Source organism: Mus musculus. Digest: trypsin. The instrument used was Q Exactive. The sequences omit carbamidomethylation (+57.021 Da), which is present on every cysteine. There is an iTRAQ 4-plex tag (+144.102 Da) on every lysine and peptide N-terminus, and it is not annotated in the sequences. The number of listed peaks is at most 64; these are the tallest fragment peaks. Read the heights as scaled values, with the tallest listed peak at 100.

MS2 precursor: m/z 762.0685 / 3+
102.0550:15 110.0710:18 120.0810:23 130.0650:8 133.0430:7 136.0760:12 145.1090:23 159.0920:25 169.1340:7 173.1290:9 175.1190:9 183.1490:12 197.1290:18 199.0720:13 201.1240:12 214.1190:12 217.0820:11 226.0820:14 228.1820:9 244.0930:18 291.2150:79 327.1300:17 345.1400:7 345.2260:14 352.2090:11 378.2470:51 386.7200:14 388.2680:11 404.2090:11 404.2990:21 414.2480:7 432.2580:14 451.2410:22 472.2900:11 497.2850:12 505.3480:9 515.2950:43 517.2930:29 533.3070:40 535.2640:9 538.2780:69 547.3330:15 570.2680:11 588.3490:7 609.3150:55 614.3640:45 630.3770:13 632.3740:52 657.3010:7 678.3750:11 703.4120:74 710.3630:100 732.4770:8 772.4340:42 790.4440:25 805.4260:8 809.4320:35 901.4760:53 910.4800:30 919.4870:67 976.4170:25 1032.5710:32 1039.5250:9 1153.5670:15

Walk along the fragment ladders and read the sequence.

The precursor m/z of 762.0685 at charge 3+ translates to a neutral mass of 2283.184 Da.

y series, reading in from the C-terminus, initial value water plus a proton (19.018):
y1 291.2150: +272.1972 = K(+144.10)
y2 378.2470: +87.0320 = S
y3 538.2780: +160.0310 = C(+57.02)
y4 609.3150: +71.0370 = A
y5 710.3630: +101.0480 = T
y6 809.4320: +99.0690 = V
y7 910.4800: +101.0480 = T
y8 1039.5250: +129.0450 = E
y9 1153.5670: +114.0420 = N
Step from the final y ion to the whole peptide (MH+): 1130.62 = an unread stretch

With a proton (1.007) as the starting point, the b ladder from the N-terminus reads:
b2 345.2260: +344.2187 = possibly L/I + S, or T + V, after taking off the terminal +144.10 (order not shown)
b3 432.2580: +87.0320 = S
b4 533.3070: +101.0490 = T
b5 632.3740: +99.0670 = V
b6 703.4120: +71.0380 = A
b7 790.4440: +87.0320 = S
b8 919.4870: +129.0430 = E
b9 1032.5710: +113.0840 = L/I

Between the cleavages of b 1032.5710 and y 1153.5670, by the precursor mass: 99.06 = V

That gives {344.2187}STVASELVNETVTACSK; these steps do not settle the rest. Each L may be isoleucine.

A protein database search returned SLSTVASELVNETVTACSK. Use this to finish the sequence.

[+144.1021]-SL accounts for the 344.2187 gap (calc. 344.218).
The whole peptide comes to 2283.187 Da, against 2283.184 measured.

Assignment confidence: 0.99
Peaks accounted for: 291.2150 y1, 378.2470 y2, 538.2780 y3, 609.3150 y4, 710.3630 y5, 809.4320 y6, 910.4800 y7, 1039.5250 y8, 1153.5670 y9, 345.2260 b2, 432.2580 b3, 533.3070 b4, 632.3740 b5, 703.4120 b6, 790.4440 b7, 919.4870 b8, 1032.5710 b9, 414.2480 b3-H2O, 515.2950 b4-H2O, 614.3640 b5-H2O, 772.4340 b7-H2O, 901.4760 b8-H2O, 173.1290 internal LS-CO, 199.0720 internal SE-H2O, 201.1240 internal LS, 214.1190 internal VN, 217.0820 internal SE, 226.0820 internal NE-H2O, 244.0930 internal NE, 327.1300 internal NET-H2O, 345.1400 internal NET, 102.0550 imm E, 133.0430 imm C(cam), 145.1090 intact tag